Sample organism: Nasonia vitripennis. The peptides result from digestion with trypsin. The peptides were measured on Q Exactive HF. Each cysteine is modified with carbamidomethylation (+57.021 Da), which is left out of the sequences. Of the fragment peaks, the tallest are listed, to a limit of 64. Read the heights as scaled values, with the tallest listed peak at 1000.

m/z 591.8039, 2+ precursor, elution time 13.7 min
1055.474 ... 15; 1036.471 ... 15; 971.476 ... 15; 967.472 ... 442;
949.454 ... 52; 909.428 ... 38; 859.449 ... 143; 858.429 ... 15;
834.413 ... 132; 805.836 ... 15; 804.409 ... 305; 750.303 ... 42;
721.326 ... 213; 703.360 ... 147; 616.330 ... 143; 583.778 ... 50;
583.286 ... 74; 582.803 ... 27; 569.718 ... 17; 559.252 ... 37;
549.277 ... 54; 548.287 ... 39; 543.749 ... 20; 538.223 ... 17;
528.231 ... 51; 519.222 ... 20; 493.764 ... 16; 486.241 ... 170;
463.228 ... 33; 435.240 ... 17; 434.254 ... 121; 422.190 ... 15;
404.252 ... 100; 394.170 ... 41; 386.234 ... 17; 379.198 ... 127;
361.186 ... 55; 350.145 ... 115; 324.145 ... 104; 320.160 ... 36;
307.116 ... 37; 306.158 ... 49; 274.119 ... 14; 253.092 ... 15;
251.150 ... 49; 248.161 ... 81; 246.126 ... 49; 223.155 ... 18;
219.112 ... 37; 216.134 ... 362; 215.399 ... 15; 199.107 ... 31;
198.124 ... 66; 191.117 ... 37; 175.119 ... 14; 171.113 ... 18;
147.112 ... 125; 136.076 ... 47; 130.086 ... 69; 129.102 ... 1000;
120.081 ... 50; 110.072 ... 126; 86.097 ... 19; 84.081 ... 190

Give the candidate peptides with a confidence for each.
SKYTSPDGTVK
Confidence: almost certain

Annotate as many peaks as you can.
* 84.08 = Imm-K-NH3
* 129.10 = y1-H2O
* 130.09 = y1-NH3
* 136.08 = Imm-Y
* 147.11 = y1
* 198.12 = b2-H2O
* 199.11 = b2-NH3
* 216.13 = b2
* 361.19 = b3-H2O
* 379.20 = b3
* 404.25 = y4
* 548.29 = y10^2
* 582.80 = p-H2O^2
* 583.29 = p-NH3^2
* 616.33 = y6
* 703.36 = y7
* 804.41 = y8
* 949.45 = y9-H2O
* 967.47 = y9